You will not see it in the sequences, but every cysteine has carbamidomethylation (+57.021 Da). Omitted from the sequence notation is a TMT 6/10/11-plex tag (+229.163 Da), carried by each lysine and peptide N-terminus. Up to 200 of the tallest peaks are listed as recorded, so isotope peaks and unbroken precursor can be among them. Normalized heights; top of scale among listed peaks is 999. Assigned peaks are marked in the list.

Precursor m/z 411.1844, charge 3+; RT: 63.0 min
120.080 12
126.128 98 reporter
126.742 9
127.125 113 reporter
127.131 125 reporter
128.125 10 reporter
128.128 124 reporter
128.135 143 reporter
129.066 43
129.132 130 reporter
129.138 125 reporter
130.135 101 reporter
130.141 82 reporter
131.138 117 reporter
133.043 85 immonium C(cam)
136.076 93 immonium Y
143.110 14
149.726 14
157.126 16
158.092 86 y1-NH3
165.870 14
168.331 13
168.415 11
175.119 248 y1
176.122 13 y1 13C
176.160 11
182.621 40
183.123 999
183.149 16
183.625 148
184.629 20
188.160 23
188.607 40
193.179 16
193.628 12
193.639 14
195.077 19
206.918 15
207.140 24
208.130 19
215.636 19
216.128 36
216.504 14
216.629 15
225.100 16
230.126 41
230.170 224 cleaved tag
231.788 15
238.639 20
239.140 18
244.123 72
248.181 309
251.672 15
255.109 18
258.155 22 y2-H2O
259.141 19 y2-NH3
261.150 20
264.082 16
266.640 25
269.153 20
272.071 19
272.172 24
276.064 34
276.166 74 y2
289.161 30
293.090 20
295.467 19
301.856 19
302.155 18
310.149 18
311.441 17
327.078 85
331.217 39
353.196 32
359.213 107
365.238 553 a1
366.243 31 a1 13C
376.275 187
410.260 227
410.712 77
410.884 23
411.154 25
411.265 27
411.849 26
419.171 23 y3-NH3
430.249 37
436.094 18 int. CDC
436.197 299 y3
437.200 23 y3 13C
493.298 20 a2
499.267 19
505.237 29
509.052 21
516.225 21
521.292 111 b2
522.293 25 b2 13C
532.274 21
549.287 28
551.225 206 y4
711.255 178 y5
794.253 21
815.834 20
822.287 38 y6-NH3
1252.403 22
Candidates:
#1 YQCDCTR 99%
Modifications: only the fixed ones | Theoretical neutral mass: 1230.5324 Da | Bonds covered: 5 of 6 | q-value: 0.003 | Protein's organism: Homo sapiens | Residues whose order the peaks leave open: Y1-Q2

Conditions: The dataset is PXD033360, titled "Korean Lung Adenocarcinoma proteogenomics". The sample was prepared from Homo sapiens. Conditions of this sample: material: lung tissue; clinical group: never-smoker lung adenocarcinoma without EGFR or ALK alteration; extract: tryptic peptides, high-pH reversed-phase fraction, global proteome; fraction: 8. The digesting enzyme was trypsin. Precursors were fragmented using HCD; instrument: Q Exactive.